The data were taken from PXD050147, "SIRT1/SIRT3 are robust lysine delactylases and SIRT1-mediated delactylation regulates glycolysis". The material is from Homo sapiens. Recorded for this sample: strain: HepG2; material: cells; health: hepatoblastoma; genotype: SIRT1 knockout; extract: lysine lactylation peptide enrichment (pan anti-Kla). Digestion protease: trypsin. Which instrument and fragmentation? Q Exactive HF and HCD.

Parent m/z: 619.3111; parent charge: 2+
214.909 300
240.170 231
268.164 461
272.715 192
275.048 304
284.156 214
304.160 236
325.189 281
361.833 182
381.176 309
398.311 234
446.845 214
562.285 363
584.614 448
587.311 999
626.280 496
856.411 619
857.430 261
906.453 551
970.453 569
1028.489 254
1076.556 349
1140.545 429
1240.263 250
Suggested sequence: PGLGSK(lac)TGSM(ox)SK
Est. probability: 40%
Observed mass: 1236.608 Da
Peak identities: a3 at 240.170 | b3 at 268.164 | b4 at 325.189 | y3 at 381.176 | y6 at 626.280 | b9 at 857.430 | y9-CH4SO at 906.453 | y9 at 970.453 | y11-CH4SO at 1076.556 | y11 at 1140.545